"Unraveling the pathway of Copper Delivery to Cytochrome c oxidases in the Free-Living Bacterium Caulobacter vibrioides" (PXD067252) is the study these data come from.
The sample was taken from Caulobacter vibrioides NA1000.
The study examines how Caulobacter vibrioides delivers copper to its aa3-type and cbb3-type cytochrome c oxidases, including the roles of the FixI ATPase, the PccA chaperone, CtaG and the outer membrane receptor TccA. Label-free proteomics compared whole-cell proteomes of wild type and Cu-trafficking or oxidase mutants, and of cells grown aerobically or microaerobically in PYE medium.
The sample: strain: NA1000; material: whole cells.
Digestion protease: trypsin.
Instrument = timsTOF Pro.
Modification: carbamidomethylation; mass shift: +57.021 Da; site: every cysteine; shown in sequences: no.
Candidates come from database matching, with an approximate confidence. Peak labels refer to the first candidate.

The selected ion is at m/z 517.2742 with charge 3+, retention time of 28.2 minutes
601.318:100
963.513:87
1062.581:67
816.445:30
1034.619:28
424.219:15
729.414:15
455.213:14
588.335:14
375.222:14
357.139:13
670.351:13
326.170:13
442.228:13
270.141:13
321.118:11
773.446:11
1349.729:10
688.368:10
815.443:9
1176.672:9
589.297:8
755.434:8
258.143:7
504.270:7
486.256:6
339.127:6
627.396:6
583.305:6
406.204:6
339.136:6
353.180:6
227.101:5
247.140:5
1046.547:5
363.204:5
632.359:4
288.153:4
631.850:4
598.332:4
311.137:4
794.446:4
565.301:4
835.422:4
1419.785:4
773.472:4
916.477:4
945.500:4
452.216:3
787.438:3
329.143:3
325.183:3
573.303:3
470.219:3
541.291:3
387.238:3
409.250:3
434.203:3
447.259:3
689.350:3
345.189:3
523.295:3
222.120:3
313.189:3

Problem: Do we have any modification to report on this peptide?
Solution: The answer is no.

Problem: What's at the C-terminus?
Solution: K = lysine.

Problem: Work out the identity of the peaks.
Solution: y3 = 375.222 | y4 = 504.270 | y5 = 601.318 | y6 = 729.414 | y7 = 816.445 | y8 = 963.513 | y9 = 1062.581 | y10^2 = 588.335 | y11^2 = 631.850 | y12 = 1349.729 | b10 = 1046.547 | y2-18 = 258.143 | y4-18 = 486.256 | y5-18 = 583.305 | y8-18 = 945.500 | b4-18 = 357.139 | b5-18 = 470.219 | PE internal = 227.101 | SSI internal = 288.153 | PEV internal = 326.170 | FSK-18 internal = 345.189 | FSK internal = 363.204 | SKPE internal = 442.228 | SIVF internal = 447.259 | PEVE internal = 455.213

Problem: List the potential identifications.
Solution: EASSIVFSKPEVEK (99%)

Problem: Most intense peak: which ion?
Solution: The ion observed at m/z 601.318 is y5. It represents the last 5 residues (PEVEK), charge 1+.